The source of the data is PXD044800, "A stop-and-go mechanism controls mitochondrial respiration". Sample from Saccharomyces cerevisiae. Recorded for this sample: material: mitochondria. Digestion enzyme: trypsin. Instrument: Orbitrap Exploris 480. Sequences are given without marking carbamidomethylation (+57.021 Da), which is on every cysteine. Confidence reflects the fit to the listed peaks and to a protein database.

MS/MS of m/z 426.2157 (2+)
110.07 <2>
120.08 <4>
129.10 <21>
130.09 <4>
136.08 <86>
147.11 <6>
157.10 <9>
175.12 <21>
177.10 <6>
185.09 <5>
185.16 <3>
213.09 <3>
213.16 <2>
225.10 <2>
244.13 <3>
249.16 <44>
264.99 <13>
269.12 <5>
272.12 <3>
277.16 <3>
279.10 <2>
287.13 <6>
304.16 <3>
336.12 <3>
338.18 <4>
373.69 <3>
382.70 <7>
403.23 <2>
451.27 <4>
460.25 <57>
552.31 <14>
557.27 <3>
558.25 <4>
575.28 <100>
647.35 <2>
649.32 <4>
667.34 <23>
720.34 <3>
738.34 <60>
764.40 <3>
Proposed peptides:
1) SPDTLYR 0.99
Modified residues: none
Molecular formula: C37H58N10O13
Matched intensity: 33%
Protein: Peroxisomal biogenesis factor 8 (PEX8, P53248)
Protein's organism: Saccharomyces cerevisiae
Precursor neutral mass: 850.417 Da
Order not shown by the fragments: none
Peak annotations: Y immonium 136.08, y5 667.34, y1 175.12, y4 552.31, a2 157.10, y6²⁺ 382.70, b2 185.09, y3 451.27, y2 338.18, a3 272.12, y6-H2O²⁺ 373.69, y6 764.40